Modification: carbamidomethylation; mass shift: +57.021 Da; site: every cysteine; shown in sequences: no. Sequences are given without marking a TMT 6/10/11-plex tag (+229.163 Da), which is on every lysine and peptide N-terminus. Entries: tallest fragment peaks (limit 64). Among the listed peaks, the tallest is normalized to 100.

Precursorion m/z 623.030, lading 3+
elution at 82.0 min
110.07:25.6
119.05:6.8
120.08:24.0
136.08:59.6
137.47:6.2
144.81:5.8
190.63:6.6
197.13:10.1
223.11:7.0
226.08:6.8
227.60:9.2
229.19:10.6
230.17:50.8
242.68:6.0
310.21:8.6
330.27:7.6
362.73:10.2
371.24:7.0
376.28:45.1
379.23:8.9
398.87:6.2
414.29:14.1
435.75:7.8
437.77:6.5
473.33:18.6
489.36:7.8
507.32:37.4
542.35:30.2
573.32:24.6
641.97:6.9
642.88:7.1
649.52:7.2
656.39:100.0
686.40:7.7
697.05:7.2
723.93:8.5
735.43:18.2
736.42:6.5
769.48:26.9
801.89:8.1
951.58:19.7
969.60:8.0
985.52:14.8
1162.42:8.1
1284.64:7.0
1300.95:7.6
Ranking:
1. LAQNILSYLDMK	confident
Mods: only the fixed ones
Share of listed intensity explained: 56%
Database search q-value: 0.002
Protein match: BAG family molecular chaperone regulator 5 (Bag5, Q8CI32)
Position in protein: 430-441
Species: Mus musculus
Neutral mass: 1866.068 Da
Order not shown by the fragments: L1-A2, S7-Y8, L9-D10
Assignments: 136.08 immonium Y, 230.17 cleaved tag, 376.28 y_1, 414.29 b_2, 507.32 y_2, 542.35 b_3, 656.39 b_4, 735.43 y_4, 769.48 b_5, 951.58 b_7-H2O, 985.52 y_6

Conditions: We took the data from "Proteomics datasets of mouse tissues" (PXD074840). Sample species: Mus musculus. Enzyme: trypsin. How were the spectra acquired? On Orbitrap Exploris 240, using HCD.